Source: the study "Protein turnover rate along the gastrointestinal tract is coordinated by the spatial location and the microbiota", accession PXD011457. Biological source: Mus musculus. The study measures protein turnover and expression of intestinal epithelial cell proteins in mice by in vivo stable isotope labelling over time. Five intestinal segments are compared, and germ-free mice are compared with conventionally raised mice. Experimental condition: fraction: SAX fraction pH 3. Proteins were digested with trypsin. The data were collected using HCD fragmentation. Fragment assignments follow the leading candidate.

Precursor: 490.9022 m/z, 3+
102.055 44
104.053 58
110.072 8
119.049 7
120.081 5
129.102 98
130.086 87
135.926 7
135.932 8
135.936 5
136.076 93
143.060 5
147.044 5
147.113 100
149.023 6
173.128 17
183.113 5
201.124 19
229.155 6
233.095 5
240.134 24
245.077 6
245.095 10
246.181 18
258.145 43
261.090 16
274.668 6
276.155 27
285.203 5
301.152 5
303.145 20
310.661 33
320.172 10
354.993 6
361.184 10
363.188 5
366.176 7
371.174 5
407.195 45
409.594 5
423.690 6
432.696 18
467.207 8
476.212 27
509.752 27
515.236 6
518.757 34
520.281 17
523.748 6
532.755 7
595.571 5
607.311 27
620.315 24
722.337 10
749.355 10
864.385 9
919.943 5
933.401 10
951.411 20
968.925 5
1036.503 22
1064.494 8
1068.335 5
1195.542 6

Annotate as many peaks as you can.
- immonium E, 102.055
- immonium M, 104.053
- y1-H2O, 129.102
- y1-NH3, 130.086
- immonium Y, 136.076
- y1, 147.113
- int. SL-CO, 173.128
- int. SL-H2O, 183.113
- int. SL, 201.124
- int. ME-CO, 233.095
- int. DE, 245.077
- y2-H2O, 258.145
- int. ME, 261.090
- y2, 276.155
- int. RK, 285.203
- int. KGD, 301.152
- b2-NH3, 303.145
- b5 2+, 310.661
- b2, 320.172
- b6-H2O 2+, 366.176
- y3, 407.195
- b7-H2O 2+, 423.690
- b7 2+, 432.696
- b8-H2O 2+, 467.207
- b8 2+, 476.212
- y4, 520.281
- b9-H2O 2+, 523.748
- b9 2+, 532.755
- y5, 607.311
- b5, 620.315
- y6, 722.337
- b6, 749.355
- b7, 864.385
- b8-H2O, 933.401
- b8, 951.411
- a9, 1036.503
- b9, 1064.494
- b10, 1195.542

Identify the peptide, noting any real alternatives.
YRKGDEDSLMEK (prob. 99%)

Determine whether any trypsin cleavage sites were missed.
The peptide has 2, after R2 and K3.

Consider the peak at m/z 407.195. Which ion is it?
Ion y3 is the peak at m/z 407.195: the last 3 residues (MEK), charge 1+.

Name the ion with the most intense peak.
Assignment for m/z 147.113: y1, i.e. the last residue (K), charge 1+.

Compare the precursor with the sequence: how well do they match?
The m/z calculates to 490.9013, so the error is +1.9 ppm.